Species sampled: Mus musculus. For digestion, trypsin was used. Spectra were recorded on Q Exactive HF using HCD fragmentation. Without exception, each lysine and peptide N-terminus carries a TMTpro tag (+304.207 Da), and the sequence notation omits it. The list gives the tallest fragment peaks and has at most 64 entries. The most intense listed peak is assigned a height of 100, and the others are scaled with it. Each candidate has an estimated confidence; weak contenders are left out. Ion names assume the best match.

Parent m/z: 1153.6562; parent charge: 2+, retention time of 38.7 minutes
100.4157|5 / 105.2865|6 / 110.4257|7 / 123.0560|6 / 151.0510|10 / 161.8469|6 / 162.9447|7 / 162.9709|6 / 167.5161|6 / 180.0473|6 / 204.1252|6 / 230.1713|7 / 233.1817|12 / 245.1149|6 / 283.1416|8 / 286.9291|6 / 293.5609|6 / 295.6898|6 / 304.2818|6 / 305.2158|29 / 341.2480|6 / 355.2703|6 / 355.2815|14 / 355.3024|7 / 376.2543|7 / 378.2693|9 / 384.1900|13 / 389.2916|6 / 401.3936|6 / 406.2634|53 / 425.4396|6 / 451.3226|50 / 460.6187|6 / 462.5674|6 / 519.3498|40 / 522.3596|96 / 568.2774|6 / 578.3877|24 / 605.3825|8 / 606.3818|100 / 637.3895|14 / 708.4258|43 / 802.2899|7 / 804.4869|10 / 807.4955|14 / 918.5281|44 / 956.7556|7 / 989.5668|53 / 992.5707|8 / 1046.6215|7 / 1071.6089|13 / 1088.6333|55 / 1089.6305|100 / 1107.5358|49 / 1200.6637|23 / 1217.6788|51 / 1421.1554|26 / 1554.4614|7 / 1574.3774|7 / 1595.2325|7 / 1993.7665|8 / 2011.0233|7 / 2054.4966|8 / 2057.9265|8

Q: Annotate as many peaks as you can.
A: y1 +K = 451.3226; y2 +A = 522.3596; y3 +D = 637.3895; y4 +A = 708.4258; y5 +V = 807.4955; y7 +GQ = 992.5707; y8 +P = 1089.6305; b1 +T = 406.2634; b2 +L = 519.3498; b3 +S = 606.3818; b5 +PT = 804.4869; b6 +N = 918.5281; b7 +A = 989.5668; b8 +V = 1088.6333; b9 +E = 1217.6788; b8-NH3 = 1071.6089; a1 = 378.2693; a3 = 578.3877; internal PGQ = 283.1416; internal PTNA = 384.1900; internal PGQVAD = 568.2774; cleaved tag = 305.2158

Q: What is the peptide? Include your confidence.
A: TLSPTNAVEPGQVADAK (confident)